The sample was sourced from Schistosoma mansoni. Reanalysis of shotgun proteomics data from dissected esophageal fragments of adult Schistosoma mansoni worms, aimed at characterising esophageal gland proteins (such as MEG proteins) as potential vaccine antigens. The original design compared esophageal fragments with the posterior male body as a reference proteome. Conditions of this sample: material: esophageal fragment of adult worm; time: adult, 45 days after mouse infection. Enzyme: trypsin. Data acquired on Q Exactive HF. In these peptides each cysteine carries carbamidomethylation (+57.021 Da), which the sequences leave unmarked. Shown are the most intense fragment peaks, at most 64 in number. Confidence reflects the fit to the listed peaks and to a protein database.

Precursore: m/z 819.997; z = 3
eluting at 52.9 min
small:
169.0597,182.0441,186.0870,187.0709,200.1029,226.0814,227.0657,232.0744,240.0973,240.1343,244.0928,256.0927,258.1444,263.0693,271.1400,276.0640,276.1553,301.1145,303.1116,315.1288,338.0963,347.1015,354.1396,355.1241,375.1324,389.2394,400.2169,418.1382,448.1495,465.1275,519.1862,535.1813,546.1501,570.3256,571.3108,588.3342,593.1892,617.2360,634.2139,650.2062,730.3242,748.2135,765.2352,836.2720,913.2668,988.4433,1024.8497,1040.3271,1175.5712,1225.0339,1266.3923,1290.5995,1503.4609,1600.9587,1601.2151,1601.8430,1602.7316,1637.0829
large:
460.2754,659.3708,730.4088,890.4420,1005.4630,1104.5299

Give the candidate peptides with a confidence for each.
#1 NADM(ox)SDDM(ox)QQDAVDCAAQALEK	secure, 99%

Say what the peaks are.
169.06 is b(2)-NH3, 186.09 is b(2), 187.07 is internal AD, 200.10 is internal AQ, 232.07 is internal CA, 244.09 is internal QD, 258.14 is y(2)-H2O, 263.07 is internal DM(ox), 271.14 is internal AAQ, 276.06 is internal DC, 276.16 is y(2), 301.11 is b(3), 303.11 is internal CAA, 315.13 is internal QDA, 347.10 is internal DCA, 375.13 is internal VDC, 389.24 is y(3), 418.14 is internal DCAA, 448.15 is b(4), 460.28 is y(4), 465.13 is internal DM(ox)SD, 519.19 is internal DM(ox)QQ, 535.18 is b(5), 570.33 is y(5)-H2O, 571.31 is y(5)-NH3, 588.33 is y(5), 650.21 is b(6), 659.37 is y(6), 730.41 is y(7), 748.21 is b(7)-NH3, 765.24 is b(7), 890.44 is y(8), 988.44 is y(9)-NH3, 1005.46 is y(9), 1040.33 is b(9), 1104.53 is y(10), 1175.57 is y(11), 1266.39 is b(11)-NH3, 1290.60 is y(12)

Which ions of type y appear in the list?
y2, y3, y4, y5, y6, y7, y8, y9, y10, y11 and y12.